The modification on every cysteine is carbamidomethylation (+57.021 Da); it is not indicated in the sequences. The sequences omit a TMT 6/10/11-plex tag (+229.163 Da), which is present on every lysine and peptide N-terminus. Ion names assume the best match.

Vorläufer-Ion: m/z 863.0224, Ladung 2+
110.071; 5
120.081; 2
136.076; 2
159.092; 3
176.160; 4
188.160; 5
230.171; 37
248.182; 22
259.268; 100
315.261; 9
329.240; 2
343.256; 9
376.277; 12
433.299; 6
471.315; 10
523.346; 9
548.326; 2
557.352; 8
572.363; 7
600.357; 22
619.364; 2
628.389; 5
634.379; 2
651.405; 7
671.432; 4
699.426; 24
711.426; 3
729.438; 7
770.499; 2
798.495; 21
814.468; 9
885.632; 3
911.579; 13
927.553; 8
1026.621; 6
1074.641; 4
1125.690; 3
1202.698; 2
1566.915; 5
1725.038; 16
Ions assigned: 376.277 is y1; 523.346 is y2; 651.405 is y3; 814.468 is y4; 927.553 is y5; 1026.621 is y6; 1125.690 is y7; 343.256 is b1; 471.315 is b2; 600.357 is b3; 699.426 is b4; 798.495 is b5; 911.579 is b6; 1074.641 is b7; 1202.698 is b8; 634.379 is y3-NH3; 315.261 is a1; 572.363 is a3; 671.432 is a4; 770.499 is a5; 1725.038 is parent; 120.081 is imm. F; 136.076 is imm. Y; 230.171 is cleaved tag
Rank 1: LQEVVLYQFK, firm
PTMs: only the fixed ones
Calculated mass: 1724.0278 Da
Precursor mass error: +1.4 ppm
Explained intensity: 57%
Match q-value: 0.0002
Protein: Replication termination protein (rtp, P0CI76)
Taxon: Bacillus subtilis

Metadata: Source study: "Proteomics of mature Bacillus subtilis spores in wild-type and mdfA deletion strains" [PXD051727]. This one is from Bacillus subtilis PY79. The sample: strain: PY79; material: mature spores; extract: high pH reversed-phase peptide fraction; fraction: 7. Proteins were subjected to digestion with trypsin. Acquired on Orbitrap Fusion.